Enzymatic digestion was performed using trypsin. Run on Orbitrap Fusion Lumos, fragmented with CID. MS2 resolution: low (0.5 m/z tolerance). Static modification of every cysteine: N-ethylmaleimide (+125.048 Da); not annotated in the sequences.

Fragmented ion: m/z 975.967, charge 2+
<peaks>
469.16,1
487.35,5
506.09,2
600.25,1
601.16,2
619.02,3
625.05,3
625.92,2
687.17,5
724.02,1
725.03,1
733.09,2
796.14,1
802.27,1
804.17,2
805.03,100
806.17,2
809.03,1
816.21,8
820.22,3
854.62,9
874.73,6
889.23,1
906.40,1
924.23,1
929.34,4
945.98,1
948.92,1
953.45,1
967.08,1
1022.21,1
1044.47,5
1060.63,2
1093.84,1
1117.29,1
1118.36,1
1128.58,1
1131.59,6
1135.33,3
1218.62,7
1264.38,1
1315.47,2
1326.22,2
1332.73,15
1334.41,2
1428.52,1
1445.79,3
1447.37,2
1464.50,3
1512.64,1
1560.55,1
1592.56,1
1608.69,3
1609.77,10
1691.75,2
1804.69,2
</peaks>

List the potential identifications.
{"DSMGDINSSDIESIQVLK": "99%"}

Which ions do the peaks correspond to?
y(4) 487.35
y(6) 687.17
y(7) 816.21
y(8) 929.34
y(9) 1044.47
y(10) 1131.59
y(11) 1218.62
y(12) 1332.73
y(13) 1445.79
y(16)(2+) 874.73
b(6) 619.02
b(8) 820.22
b(11) 1135.33
b(14) 1464.50
y(12)-17 1315.47
b(6)-18 601.16